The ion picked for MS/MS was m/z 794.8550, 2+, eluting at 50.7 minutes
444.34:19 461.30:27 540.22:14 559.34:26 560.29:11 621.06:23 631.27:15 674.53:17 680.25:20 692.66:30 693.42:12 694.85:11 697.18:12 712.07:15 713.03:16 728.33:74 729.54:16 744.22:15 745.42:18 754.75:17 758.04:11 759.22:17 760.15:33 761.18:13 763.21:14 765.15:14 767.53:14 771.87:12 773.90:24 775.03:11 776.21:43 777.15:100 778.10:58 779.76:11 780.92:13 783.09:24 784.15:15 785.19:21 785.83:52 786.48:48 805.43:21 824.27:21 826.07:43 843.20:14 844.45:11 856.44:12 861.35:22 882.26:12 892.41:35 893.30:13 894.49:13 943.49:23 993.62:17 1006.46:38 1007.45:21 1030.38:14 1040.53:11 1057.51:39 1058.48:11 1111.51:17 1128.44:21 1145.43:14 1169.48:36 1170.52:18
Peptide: FGSGAYNSMDN(+0.98)GVLR (0.99)
Modifications: deamidation on N11
Monoisotopic mass: 1587.6988 Da
Precursor mass error: -2.1 ppm
Backbone bonds with an ion: 7 of 14
Neutral mass: 1587.695 Da
Residues whose order the peaks leave open: F1-G2, S3-A5, M9-D10, G12-R15
Explained peaks: 444.34 y4; 559.34 y5; 560.29 y5 13C; 680.25 b7-17; 692.66 y13^2; 785.83 p-18^2; 805.43 y7; 892.41 y8; 893.30 y8 13C; 1006.46 y9; 1007.45 y9 13C; 1030.38 b10; 1145.43 b11; 1169.48 y10; 1170.52 y10 13C

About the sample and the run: Proteins were proteolysed with trypsin. Method used for fragmentation: CID. Low-resolution MS/MS; allow 0.5 m/z on fragment masses.